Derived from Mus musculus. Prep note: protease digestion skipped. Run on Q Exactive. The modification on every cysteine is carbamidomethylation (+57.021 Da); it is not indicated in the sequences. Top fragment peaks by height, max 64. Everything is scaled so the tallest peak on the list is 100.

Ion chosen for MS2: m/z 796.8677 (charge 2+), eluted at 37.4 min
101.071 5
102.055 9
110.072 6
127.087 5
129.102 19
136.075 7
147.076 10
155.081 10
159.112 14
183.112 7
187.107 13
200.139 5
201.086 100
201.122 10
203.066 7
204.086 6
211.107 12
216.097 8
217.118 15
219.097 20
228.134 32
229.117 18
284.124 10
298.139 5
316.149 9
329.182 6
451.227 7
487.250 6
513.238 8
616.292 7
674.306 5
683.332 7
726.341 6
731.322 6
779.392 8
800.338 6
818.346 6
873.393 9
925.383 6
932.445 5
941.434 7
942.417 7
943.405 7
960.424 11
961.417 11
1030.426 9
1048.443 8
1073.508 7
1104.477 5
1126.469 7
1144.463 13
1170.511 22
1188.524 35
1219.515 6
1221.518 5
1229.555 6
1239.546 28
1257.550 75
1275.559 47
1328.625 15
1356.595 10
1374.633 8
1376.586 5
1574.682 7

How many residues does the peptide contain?
Residues: 15.

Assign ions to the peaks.
102.055 imm(E) | 159.112 SV-CO internal | 183.112 SL-H2O internal | 187.107 SV internal | 200.139 a2 | 201.086 y2-H2O | 201.122 SL internal | 203.066 DS internal | 211.107 b2-NH3 | 216.097 NT internal | 219.097 y2 | 228.134 b2 | 229.117 LD internal | 298.139 DSL-H2O internal | 316.149 DSL internal | 329.182 b3 | 683.332 b6-H2O | 731.322 y14-H2O^2+ | 873.393 b8 | 942.417 b9-H2O | 943.405 b9-NH3 | 960.424 b9 | 1073.508 b10 | 1188.524 b11 | 1257.550 b12-H2O | 1275.559 b12 | 1374.633 b13

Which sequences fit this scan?
LNTEDKGDSLDSVEA [0.99]

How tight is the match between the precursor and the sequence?
Using the theoretical m/z of 796.8679, one obtains an error of -0.3 ppm.

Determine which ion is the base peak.
What appears at m/z 201.086 is y2-H2O, namely the last 2 residues (EA), charge 1+ after loss of water.